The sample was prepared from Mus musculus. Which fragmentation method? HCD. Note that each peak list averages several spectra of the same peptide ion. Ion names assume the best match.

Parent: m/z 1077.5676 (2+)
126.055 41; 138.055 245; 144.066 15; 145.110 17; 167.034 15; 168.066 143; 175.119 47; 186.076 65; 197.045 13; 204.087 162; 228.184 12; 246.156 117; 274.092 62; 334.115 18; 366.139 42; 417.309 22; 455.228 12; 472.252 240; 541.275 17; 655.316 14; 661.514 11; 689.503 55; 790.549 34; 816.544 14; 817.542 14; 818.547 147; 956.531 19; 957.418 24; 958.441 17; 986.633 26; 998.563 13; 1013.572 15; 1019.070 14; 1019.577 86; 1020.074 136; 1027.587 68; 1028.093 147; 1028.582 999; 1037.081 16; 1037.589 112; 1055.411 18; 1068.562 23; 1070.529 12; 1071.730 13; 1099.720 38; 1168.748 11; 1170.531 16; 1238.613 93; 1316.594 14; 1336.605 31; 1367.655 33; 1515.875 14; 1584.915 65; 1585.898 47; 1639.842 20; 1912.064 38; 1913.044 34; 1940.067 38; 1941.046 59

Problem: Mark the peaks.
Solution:
y1: 175.119
y2: 246.156
y4: 472.252
y9: 1055.411
b1: 417.309
b2: 689.503
b3: 818.547
b5: 986.633
b6: 1099.720
b10: 1515.875
y4-NH3: 455.228
y5-H3PO4: 541.275
y6-H3PO4: 655.316
y10-H3PO4: 1070.529
y12-H3PO4: 1238.613
y13-H3PO4: 1367.655
y14-H3PO4: 1639.842
b7-H2O: 1168.748
b11-H3PO4: 1584.915
a2: 661.514
a3: 790.549
a6: 1071.730
parent-H3PO4^2: 1028.582
parent-H2O^2: 1068.562
tag ion: 145.110
b11-H3PO4 iso1: 1585.898

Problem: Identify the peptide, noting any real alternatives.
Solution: [iTRAQ4plex]-K[iTRAQ4plex]K[iTRAQ4plex]EPAISSQNS[Phospho]PEAR
Posterior probability: 0.99

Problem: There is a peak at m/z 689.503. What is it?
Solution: The signal at m/z 689.503 corresponds to b2, namely the first 2 residues (KK), charge 1+.